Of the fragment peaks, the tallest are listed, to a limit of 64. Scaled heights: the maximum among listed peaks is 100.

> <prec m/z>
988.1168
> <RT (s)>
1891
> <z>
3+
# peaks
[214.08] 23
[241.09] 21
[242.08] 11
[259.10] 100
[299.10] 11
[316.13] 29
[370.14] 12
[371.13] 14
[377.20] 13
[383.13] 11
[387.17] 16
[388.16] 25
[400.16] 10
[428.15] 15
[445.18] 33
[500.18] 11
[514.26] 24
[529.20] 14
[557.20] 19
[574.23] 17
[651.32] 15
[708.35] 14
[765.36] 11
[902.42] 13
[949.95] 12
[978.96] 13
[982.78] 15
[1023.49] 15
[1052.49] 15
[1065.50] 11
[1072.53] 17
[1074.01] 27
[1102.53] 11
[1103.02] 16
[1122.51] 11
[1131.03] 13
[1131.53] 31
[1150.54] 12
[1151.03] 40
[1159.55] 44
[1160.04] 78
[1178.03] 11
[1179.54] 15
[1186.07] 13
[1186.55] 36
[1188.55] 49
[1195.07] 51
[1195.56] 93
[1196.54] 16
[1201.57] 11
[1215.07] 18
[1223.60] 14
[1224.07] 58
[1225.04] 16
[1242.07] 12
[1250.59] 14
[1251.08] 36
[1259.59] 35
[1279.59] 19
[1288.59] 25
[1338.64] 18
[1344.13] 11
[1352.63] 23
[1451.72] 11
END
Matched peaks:
m/z 241.09: b2-H2O
m/z 242.08: b2-NH3
m/z 259.10: b2
m/z 316.13: internal-WE
m/z 377.20: y3
m/z 387.17: internal-WEA
m/z 428.15: b3-NH3
m/z 445.18: b3
m/z 514.26: y4
m/z 557.20: b4-NH3
m/z 574.23: b4
m/z 651.32: y5
m/z 765.36: y6
m/z 902.42: y7
m/z 949.95: y16^2
m/z 1023.49: y17^2
m/z 1065.50: y18-NH3^2
m/z 1072.53: y9
m/z 1074.01: y18^2
m/z 1122.51: y19-NH3^2
m/z 1131.03: y19^2
m/z 1131.53: y19^2 M+1
m/z 1150.54: y20-H2O^2
m/z 1151.03: y20-NH3^2
m/z 1159.55: y20^2
m/z 1160.04: y20^2 M+1
m/z 1186.07: y21-H2O^2
m/z 1186.55: y21-NH3^2
m/z 1195.07: y21^2
m/z 1195.56: y21^2 M+1
m/z 1201.57: y10
m/z 1225.04: b21^2
m/z 1250.59: y22-H2O^2
m/z 1251.08: y22-NH3^2
m/z 1259.59: y22^2
m/z 1338.64: y11
m/z 1344.13: y23-NH3^2
m/z 1352.63: y23^2
m/z 1451.72: y12
Best match: (cam)-SNWEAGNTFTC(cam)SVLHEGLHNHHTEK (low)
Observed mass: 2961.329 Da

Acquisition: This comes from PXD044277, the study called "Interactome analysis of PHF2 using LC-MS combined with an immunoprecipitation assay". The sample is from Homo sapiens. Experimental condition: strain: HepG2; material: cells; genotype: overexpression of Flag/SBP-tagged PHF2; extract: anti-Flag affinity pull-down; treatment: bait: Flag/SBP-PHF2. Digest: trypsin. The instrument in this experiment was Q Exactive; ions were fragmented by HCD.